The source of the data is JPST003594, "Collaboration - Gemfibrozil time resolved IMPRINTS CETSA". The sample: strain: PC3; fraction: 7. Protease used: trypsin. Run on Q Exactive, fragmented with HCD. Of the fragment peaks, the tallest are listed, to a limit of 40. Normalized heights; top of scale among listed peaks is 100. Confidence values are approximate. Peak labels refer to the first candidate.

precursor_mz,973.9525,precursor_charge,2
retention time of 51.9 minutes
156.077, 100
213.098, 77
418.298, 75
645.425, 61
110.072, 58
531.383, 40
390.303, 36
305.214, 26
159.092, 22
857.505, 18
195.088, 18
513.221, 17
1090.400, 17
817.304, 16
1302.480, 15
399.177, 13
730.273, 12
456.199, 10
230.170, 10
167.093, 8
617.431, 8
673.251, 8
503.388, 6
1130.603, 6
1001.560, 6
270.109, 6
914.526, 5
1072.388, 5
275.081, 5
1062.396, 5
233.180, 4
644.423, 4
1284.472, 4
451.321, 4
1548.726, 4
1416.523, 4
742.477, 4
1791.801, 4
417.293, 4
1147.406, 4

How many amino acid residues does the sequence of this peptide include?
Its length is 16 residues.

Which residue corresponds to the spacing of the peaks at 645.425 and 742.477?
The spacing comes out at 97.052. That corresponds to proline (P), residue mass 97.053.

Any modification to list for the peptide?
Modified: yes (a TMTpro tag on the N-terminus and carbamidomethylation on C11).

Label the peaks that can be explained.
y1 (156.077), y2 (213.098), y3 (399.177), y4 (456.199), y5 (513.221), y6 (673.251), y7 (730.273), y8 (817.304), y11 (1090.400), y13 (1302.480), y14 (1416.523), b1 (418.298), b2 (531.383), b3 (645.425), b4 (742.477), b5 (857.505), b6 (914.526), b7 (1001.560), b8 (1130.603), b13 (1548.726), y2-H2O (195.088), y11-H2O (1072.388), y13-H2O (1284.472), a1 (390.303), a2 (503.388), a3 (617.431), PDG internal (270.109), GC(cam)G internal (275.081), immonium H (110.072), immonium W (159.092), whole tag (305.214)

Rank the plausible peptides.
- (tmtpro)-LINPDGSESGC(cam)GGWGH | near certain, 99%

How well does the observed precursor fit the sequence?
The calculated m/z comes out at 973.9529, for an error of -0.4 ppm.

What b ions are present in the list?
b1, b2, b3, b4, b5, b6, b7, b8 and b13.

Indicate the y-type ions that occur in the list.
y1, y2, y3, y4, y5, y6, y7, y8, y11, y13 and y14.